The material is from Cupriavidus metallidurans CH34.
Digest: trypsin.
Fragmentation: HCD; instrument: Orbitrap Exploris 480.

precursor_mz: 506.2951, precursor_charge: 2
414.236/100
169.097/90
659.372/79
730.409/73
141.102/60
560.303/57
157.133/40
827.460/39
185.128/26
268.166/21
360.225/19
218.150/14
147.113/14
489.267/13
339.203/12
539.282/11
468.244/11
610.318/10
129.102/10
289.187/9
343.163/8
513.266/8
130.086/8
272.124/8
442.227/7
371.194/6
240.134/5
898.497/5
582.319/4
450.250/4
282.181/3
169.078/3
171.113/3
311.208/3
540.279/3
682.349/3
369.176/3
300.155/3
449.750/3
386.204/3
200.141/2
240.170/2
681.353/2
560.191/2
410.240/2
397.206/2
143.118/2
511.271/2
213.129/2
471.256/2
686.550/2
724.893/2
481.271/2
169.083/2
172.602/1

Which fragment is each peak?
147.113 = y1, 218.150 = y2, 289.187 = y3, 360.225 = y4, 489.267 = y5, 560.303 = y6, 659.372 = y7, 730.409 = y8, 827.460 = y9, 414.236 = y9^2+, 898.497 = y10, 449.750 = y10^2+, 185.128 = b2, 282.181 = b3, 129.102 = y1-18, 130.086 = y1-17, 200.141 = y2-18, 471.256 = y5-18, 157.133 = a2, 141.102 = int(AP-28), 143.118 = int(AV-28), 169.097 = int(AP), 171.113 = int(AV), 240.134 = int(APA), 268.166 = int(PAV), 272.124 = int(AEA), 300.155 = int(VAE), 339.203 = int(APAV), 343.163 = int(AEAA), 371.194 = int(AVAE), 468.244 = int(PAVAE), 539.282 = int(PAVAEA)

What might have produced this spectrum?
1. IAPAVAEAAAK (confidence 0.99)

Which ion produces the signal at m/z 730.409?
m/z 730.409 is y8: the last 8 residues (AVAEAAAK), charge 1+.